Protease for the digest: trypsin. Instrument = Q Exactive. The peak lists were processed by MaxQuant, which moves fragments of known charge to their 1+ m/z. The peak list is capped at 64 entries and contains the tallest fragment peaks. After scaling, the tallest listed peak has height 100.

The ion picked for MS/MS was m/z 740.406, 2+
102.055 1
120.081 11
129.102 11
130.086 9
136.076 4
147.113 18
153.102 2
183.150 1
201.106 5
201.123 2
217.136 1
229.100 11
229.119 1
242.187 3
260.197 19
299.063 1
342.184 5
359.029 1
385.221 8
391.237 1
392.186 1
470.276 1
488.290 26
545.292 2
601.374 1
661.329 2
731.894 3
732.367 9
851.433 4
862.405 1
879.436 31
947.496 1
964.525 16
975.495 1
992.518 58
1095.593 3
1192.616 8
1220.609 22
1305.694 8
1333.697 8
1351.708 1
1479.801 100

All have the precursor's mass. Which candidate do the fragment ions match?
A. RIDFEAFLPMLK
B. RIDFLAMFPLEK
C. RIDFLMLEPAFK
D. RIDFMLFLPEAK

The answer is RIDFEAFLPMLK, option A.

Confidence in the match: very strong
Labelled peaks: immonium E 102.055; immonium F 120.081; y1-H2O 129.102; y1-NH3 130.086; y1 147.113; int. PM-CO 201.106; int. ID-CO 201.123; int. PM 229.100; int. ID 229.119; y2-H2O 242.187; y2 260.197; int. LPM 342.184; b3 385.221; y3 391.237; y4-H2O 470.276; y4 488.290; b9(2+) 545.292; y5 601.374; b5 661.329; parent-NH3(2+) 731.894; b6 732.367; b7-NH3 862.405; b7 879.436; a8 964.525; b8-NH3 975.495; b8 992.518; y9 1095.593; y10-H2O 1192.616; b10 1220.609; y11-H2O 1305.694; b11 1333.697; parent 1479.801